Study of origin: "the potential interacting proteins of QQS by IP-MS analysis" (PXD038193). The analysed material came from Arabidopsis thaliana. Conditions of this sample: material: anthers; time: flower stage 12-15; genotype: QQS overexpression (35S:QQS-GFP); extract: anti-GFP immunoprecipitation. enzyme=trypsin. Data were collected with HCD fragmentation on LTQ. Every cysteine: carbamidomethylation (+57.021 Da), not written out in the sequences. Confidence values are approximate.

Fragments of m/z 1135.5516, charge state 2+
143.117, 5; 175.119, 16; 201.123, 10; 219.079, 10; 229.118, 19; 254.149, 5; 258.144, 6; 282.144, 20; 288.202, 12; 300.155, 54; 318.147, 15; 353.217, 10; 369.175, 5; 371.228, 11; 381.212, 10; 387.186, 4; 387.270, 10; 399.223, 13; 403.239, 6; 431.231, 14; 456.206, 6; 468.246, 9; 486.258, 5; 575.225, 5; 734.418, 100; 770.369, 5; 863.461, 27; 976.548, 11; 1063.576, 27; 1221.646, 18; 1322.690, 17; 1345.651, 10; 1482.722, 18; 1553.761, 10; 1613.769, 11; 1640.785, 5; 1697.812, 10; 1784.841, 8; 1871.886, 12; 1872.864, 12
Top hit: EVAVSSGSACTSASLEPSYVLR - 99%
PTMs: only the fixed ones; Molecular formula: C95H156N26O36S; Monoisotopic mass: 2269.0896 Da; Precursor error: -0.4 ppm; Matched intensity: 80%; Cleavages seen: 17 of 21; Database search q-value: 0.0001; Observed mass: 2269.089 Da
Ion assignments: y1 at 175.119; a2 at 201.123; b2 at 229.118; internal-AVS at 258.144; b3-H2O at 282.144; y2 at 288.202; b3 at 300.155; a4 at 371.228; b4-H2O at 381.212; y3 at 387.270; b4 at 399.223; b5-H2O at 468.246; b5 at 486.258; y6 at 734.418; b9-H2O at 770.369; y7 at 863.461; y8 at 976.548; y9 at 1063.576; y11 at 1221.646; y12 at 1322.690; y13 at 1482.722; y14 at 1553.761; y15 at 1640.785; y16 at 1697.812; y17 at 1784.841; y18 at 1871.886